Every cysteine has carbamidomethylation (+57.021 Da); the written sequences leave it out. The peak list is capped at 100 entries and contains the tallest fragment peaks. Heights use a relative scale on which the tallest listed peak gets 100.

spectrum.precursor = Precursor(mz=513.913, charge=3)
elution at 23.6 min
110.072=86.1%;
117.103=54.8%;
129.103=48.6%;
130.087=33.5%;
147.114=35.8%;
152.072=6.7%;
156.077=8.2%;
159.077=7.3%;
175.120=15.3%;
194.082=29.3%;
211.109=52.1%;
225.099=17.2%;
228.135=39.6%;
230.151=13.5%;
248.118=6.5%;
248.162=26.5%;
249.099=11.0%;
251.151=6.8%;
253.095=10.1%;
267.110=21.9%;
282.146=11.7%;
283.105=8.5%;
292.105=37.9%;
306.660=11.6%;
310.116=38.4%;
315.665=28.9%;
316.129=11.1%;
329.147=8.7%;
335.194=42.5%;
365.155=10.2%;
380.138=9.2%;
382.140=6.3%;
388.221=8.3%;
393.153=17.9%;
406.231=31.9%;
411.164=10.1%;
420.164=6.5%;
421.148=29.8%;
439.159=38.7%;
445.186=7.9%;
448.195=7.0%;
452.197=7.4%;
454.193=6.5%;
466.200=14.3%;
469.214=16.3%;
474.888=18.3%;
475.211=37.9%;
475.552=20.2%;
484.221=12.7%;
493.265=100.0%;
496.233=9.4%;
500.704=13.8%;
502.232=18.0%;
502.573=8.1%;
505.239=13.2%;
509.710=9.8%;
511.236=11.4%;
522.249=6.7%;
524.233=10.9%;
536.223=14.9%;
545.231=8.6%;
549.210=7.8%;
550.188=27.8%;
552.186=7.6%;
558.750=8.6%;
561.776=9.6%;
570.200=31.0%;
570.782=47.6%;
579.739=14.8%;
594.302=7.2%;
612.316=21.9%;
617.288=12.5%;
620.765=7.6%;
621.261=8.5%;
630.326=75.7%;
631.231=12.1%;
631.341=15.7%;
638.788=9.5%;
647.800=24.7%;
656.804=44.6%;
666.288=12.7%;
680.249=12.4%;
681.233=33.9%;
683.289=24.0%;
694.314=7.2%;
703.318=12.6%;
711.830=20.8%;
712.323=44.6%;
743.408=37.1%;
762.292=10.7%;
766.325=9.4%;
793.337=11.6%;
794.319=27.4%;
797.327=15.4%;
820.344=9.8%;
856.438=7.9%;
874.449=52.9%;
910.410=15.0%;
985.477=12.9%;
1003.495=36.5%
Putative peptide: VQGDHEMIHSASTK - 0.99
Modifications: none
Protein: 7-alpha-hydroxycholest-4-en-3-one 12-alpha-hydroxylase (CYP8B1, Q9UNU6)
Order not fixed by the main ion series: V1-Q2, G3-D4
Assignments: y1 = 147.11, y2 = 248.16, y3 = 335.19, y4 = 406.23, y5 = 493.27, y6 = 630.33, y6^2 = 315.67, y7 = 743.41, y8 = 874.45, y9 = 1003.50, y10^2 = 570.78, y12^2 = 656.80, b2 = 228.14, b6 = 666.29, b7 = 797.33, b8 = 910.41, y1-18 = 129.10, y1-17 = 130.09, y2-18 = 230.15, y4-18 = 388.22, y6-18 = 612.32, y6-18^2 = 306.66, y8-18 = 856.44, y9-18 = 985.48, y10-18^2 = 561.78, y12-18^2 = 647.80, y13-18^2 = 711.83, y13-17^2 = 712.32, b2-17 = 211.11, b10-18^2 = 558.75, SA internal = 159.08, HS internal = 225.10, HE-18 internal = 249.10, IH internal = 251.15, DH internal = 253.10, HE internal = 267.11, GDH internal = 310.12, DHE internal = 382.14, GDHE internal = 439.16, HEMI internal = 511.24, immonium H = 110.07

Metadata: Derived from Homo sapiens. Which fragmentation method? HCD.